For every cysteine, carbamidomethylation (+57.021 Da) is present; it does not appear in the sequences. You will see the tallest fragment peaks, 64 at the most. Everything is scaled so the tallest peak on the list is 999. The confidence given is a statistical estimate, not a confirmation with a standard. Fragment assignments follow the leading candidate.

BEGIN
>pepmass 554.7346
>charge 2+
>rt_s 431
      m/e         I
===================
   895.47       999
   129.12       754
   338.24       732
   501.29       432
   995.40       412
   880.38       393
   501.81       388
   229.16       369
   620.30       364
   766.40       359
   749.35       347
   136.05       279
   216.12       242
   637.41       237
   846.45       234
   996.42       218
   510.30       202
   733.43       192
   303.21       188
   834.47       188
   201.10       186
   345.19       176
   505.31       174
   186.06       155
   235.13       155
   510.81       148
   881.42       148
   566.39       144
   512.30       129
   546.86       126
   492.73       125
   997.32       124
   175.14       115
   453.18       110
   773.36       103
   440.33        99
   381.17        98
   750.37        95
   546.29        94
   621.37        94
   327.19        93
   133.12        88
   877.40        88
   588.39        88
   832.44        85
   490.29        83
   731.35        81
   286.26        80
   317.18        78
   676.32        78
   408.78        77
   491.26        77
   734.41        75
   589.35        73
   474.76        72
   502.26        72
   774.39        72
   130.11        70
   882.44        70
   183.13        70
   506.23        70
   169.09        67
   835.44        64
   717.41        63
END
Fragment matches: 175.14 is y1 +R, 303.21 is y3 +GA, 505.31 is y5 +SD, 620.30 is y6 +D, 749.35 is y7 +E, 880.38 is y8 +M, 995.40 is y9 +D, 229.16 is b2 +ID, 286.26 is y3-NH3, 731.35 is y7-H2O, 201.10 is a2, 506.23 is y5 M+1, 621.37 is y6 M+1, 750.37 is y7 M+1, 881.42 is y8 M+1, 996.42 is y9 M+1
Best match: IDMEDSDGAR
Conf.: almost certain, 99%
Modifications: none
Calculated mass: 1107.4503 Da
Mass error: +4.0 ppm
Cleavages seen: 7 of 9
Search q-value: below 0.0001
Source protein: Uncharacterized protein (Nmar_1799, A9A3Z5)
Residues: 8-17
Taxon: Nitrosopumilus maritimus
Neutral mass: 1107.455 Da
Order not fixed by the main ion series: S6-D7, G8-A9

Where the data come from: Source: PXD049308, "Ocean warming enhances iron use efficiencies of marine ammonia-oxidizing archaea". Species of origin: Nitrosopumilus maritimus SCM1. Recorded for this sample: strain: SCM1; material: whole cells; medium: trace metal clean medium with 1 mM ammonia. The protease here was trypsin. Acquisition instrument: Orbitrap Fusion. The fragment scans are low resolution (about ±0.5 m/z).